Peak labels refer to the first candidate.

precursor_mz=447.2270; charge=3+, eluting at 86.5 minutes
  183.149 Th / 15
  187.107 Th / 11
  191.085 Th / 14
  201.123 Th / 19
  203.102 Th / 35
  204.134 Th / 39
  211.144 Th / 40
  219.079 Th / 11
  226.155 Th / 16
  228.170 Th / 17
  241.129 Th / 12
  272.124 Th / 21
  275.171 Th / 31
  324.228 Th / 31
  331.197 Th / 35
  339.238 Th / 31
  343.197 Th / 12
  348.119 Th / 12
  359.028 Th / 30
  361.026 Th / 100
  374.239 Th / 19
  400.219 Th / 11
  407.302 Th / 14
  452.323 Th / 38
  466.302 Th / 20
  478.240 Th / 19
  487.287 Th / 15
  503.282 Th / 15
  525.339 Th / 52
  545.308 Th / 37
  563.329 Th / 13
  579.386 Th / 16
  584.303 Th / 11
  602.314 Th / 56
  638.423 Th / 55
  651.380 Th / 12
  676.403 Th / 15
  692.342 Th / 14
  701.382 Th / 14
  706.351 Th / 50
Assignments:
mz,ion
204.134,y2 +GK
275.171,y3 +A
374.239,y4 +V
503.282,y5 +E
478.240,b4
706.351,b6 +LD
187.107,y2-NH3
241.129,b2-NH3
Peptide call: TRYGLDMEVAGK
Match probability: 0.99
Modifications: none | Monoisotopic mass: 1338.6602 Da | Matched intensity: 19% | Bonds covered: 6 of 11 | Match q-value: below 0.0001 | Protein match: Penicillin-binding protein 1 (ponA, Q8KFZ4) | Location: 591-602 | Observed mass: 1338.659 Da

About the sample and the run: Organism: Chlorobaculum tepidum TLS. Conditions of this sample: material: whole cell lysate; time: 20 hours post incubation. Protease: trypsin. Precursors were fragmented using HCD.